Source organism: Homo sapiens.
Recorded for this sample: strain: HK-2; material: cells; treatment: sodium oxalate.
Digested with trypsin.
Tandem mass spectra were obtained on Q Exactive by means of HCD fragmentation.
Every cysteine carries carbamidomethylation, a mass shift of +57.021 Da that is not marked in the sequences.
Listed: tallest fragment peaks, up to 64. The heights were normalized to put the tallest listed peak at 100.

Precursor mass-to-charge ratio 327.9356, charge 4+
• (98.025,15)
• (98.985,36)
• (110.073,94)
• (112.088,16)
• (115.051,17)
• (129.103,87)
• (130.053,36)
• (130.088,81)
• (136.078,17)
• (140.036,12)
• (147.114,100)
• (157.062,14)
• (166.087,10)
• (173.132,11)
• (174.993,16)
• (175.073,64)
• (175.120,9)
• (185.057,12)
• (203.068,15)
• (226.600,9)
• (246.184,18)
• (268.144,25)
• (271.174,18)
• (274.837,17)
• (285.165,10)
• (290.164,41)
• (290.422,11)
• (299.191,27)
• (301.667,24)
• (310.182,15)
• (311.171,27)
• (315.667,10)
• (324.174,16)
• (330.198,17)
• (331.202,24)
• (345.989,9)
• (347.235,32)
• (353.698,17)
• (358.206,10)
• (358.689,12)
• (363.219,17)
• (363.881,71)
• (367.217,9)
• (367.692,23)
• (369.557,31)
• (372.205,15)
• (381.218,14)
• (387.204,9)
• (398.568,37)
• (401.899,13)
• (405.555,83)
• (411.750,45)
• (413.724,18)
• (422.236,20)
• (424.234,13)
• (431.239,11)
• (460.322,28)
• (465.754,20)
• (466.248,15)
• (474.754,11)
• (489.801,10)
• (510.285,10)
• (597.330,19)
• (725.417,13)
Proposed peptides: {"DSQRPGAHLTVK": "99%"}
Elemental formula: C55H93N19O18
Calculated mass: 1307.6946 Da
Share of listed intensity explained: 48%
Cleavages seen: 10 of 11
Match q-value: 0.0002
Measured neutral mass: 1307.713 Da
Residues whose order the peaks leave open: G6-A7
Peak identities:
| m/z | ion |
|---|---|
| 110.07 | immonium H |
| 112.09 | immonium R-NH3 |
| 129.10 | y1-H2O |
| 130.09 | y1-NH3 |
| 147.11 | y1 |
| 175.07 | a2 |
| 185.06 | b2-H2O |
| 203.07 | b2 |
| 246.18 | y2 |
| 274.84 | y8 3+ |
| 299.19 | y5 2+ |
| 330.20 | y3-NH3 |
| 347.24 | y3 |
| 363.22 | y7 2+ |
| 369.56 | y10 3+ |
| 372.21 | int SQR |
| 398.57 | y11 3+ |
| 411.75 | y8 2+ |
| 460.32 | y4 |
| 489.80 | y9 2+ |